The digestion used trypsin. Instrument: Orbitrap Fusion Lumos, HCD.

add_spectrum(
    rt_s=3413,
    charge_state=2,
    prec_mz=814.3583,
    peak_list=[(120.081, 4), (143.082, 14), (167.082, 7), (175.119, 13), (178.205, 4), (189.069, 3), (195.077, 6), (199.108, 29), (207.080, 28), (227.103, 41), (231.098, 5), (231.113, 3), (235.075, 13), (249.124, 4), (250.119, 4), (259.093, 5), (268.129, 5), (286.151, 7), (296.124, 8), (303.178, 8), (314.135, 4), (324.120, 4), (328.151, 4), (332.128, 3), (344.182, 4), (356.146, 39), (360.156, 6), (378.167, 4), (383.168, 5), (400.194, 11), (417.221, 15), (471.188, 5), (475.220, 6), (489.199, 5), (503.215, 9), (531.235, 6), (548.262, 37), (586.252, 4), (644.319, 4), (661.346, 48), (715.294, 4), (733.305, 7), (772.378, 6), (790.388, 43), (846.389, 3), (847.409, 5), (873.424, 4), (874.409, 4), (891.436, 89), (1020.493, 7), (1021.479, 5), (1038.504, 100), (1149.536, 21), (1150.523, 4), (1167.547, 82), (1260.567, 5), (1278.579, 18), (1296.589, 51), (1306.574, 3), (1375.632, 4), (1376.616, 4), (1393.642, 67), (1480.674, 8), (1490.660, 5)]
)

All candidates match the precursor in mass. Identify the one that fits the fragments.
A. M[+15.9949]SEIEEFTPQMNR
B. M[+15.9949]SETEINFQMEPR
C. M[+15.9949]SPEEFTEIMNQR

C fits best. Looking at matched b and y ions, we get 5 for A, 4 for B and 14 for C.

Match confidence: 99%
What each peak is:
1038.504  y8
891.436  y7
1167.547  y9
1393.642  y11
1296.589  y10
661.346  y5
790.388  y6
227.103  internal PE
356.146  internal PEE
548.262  y4
199.108  internal PE-CO
207.080  a2
1149.536  y9-H2O
1278.579  y10-H2O
417.221  y3
175.119  y1
235.075  b2
400.194  y3-NH3
503.215  internal PEEF
303.178  y2
1480.674  y12
296.124  internal SPE-H2O
286.151  y2-NH3
1020.493  y8-H2O
733.305  internal PEEFTE
475.220  internal TEIM
360.156  internal EFT-H2O
531.235  y4-NH3
772.378  y6-H2O
231.098  internal TE
268.129  b3-CH4SO
1021.479  y8-NH3
259.093  internal EE
314.135  internal SPE
378.167  internal EFT
120.081  immonium F
873.424  y7-H2O
1150.523  y9-NH3
1375.632  y11-H2O
249.124  internal FT
1376.616  y11-NH3
874.409  y7-NH3
644.319  y5-NH3
344.182  internal TEI
231.113  internal FT-H2O
332.128  b3